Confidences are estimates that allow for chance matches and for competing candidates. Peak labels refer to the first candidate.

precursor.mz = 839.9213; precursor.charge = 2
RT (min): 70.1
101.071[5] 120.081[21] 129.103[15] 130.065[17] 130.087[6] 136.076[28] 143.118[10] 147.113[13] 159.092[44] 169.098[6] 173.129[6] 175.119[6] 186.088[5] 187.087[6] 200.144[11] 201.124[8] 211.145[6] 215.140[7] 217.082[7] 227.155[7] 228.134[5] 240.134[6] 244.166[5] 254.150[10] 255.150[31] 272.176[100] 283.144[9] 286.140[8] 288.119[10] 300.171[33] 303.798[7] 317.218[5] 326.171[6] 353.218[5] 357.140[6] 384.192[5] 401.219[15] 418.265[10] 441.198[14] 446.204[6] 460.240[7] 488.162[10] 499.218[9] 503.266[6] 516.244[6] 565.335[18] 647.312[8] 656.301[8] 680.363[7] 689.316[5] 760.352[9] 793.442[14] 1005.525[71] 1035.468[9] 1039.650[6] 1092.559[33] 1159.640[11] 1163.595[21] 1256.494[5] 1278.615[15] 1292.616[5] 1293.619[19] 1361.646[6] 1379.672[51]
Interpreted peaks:
imm F: 120.081
y1-H2O: 129.103
y1-NH3: 130.087
y1: 147.113
imm W: 159.092
internal LT: 215.140
internal TD: 217.082
a2: 272.176
internal TDA: 288.119
b2: 300.171
y3: 317.218
internal PDL: 326.171
b3: 401.219
y4: 418.265
internal PDLD: 441.198
y9++: 503.266
b4: 516.244
y5: 565.335
b6-H2O: 656.301
y6: 680.363
internal PDLDFT: 689.316
y7: 793.442
y9: 1005.525
y10: 1092.559
y11: 1163.595
y12: 1278.615
y13-H2O: 1361.646
y13: 1379.672
Peptide: WLTDASPDLDFTAVK
How sure: 0.99
Mods: none | Bonds covered: 11 of 14 | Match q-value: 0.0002 | Observed mass: 1677.828 Da | Stretches of unproven order: W1-L2, P7-D8, A13-V14

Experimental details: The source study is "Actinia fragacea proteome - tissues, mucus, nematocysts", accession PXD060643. Origin (species): Actinia fragacea. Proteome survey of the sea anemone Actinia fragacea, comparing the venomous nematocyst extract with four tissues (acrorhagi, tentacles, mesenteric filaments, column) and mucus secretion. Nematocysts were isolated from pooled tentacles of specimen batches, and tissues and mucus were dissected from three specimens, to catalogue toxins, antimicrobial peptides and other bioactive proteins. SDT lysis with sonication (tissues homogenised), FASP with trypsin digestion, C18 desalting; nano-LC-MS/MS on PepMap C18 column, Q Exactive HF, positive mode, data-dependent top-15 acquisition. Recorded for this sample: extract: SDT buffer protein extract, trypsin digest. The proteins had been digested by trypsin. Spectra were recorded on Q Exactive HF using HCD fragmentation.